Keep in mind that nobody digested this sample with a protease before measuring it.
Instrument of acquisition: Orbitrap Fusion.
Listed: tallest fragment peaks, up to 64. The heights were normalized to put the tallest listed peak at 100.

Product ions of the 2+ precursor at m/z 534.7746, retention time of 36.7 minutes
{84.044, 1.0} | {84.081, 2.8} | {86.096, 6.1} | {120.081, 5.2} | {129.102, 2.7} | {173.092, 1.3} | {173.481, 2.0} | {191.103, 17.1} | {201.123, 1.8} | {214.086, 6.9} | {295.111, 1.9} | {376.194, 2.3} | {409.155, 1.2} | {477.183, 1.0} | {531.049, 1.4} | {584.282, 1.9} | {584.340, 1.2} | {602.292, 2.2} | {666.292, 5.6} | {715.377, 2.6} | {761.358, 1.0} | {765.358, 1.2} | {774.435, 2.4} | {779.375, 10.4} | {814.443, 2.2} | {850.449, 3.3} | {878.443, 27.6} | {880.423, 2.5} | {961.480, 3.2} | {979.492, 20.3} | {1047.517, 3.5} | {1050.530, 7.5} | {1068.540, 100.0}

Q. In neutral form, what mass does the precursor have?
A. Subtract 1.00728 from the m/z and multiply the result by 2: 1067.535 Da.

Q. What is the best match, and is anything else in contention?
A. {"FM(ox)NKEIVTA": "99%"}

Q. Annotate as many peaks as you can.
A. 84.044 is immonium E-H2O, 84.081 is immonium K-NH3, 86.096 is immonium L/I, 120.081 is immonium F, 173.092 is y2-H2O, 191.103 is y2, 201.123 is internal VT, 295.111 is b2, 409.155 is b3, 602.292 is b5-CH4SO, 666.292 is b5, 715.377 is b6-CH4SO, 761.358 is b6-H2O, 774.435 is y7, 779.375 is b6, 814.443 is b7-CH4SO, 850.449 is a7, 878.443 is b7, 961.480 is b8-H2O, 979.492 is b8, 1068.540 is parent